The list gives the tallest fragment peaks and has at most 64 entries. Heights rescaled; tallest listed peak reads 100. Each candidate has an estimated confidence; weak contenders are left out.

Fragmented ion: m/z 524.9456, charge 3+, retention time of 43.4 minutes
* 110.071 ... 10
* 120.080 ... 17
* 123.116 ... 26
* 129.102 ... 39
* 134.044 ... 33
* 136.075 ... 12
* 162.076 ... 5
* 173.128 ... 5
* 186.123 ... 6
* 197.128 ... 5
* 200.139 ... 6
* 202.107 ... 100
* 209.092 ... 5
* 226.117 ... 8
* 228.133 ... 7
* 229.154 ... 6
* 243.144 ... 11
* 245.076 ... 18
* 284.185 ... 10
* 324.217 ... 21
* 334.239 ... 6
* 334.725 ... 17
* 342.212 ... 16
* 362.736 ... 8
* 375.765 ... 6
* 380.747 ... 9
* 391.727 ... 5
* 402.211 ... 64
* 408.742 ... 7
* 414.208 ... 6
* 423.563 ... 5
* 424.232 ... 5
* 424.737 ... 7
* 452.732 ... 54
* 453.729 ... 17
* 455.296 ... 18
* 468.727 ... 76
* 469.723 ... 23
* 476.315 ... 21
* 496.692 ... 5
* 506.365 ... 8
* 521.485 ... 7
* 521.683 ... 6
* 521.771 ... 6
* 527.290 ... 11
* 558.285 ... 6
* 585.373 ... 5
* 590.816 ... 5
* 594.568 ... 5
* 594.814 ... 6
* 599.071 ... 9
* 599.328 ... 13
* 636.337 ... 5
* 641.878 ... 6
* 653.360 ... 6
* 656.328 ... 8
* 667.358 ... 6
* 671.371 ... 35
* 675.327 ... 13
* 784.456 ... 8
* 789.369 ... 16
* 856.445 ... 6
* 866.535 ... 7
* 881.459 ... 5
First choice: NKVISELNGKNIED [confident, 99%]
Molecular formula: C66H113N19O25 | Calculated monoisotopic mass: 1571.8155 Da | Error: -0.3 ppm | Backbone bonds with an ion: 8 of 13 | From protein: Large ribosomal subunit protein P2 (RPLP2, P05387) | Organism: Homo sapiens
Interpreted peaks:
mz,ion
671.371,b6
134.044,y1
455.296,b4
245.076,y2-H2O
342.212,b3
789.369,y7
599.328,b11 2+
675.327,y6
243.144,b2
784.456,b7
226.117,b2-NH3
653.360,b6-H2O
414.208,internal-NGKN
590.816,b11-NH3 2+

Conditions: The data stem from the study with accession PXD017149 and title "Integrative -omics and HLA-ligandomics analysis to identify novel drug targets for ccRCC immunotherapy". Sample species: Homo sapiens. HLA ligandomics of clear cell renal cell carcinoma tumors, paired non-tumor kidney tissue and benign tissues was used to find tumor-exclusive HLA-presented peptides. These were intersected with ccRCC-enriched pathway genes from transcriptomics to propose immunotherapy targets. Recorded for this sample: material: tumor tissue; clinical group: clear cell renal cell carcinoma; extract: HLA class II peptides (Tü39 and L243 immunoprecipitation). Protease digestion: not performed. Mass spectrometer: LTQ Orbitrap. Fragmentation method: HCD.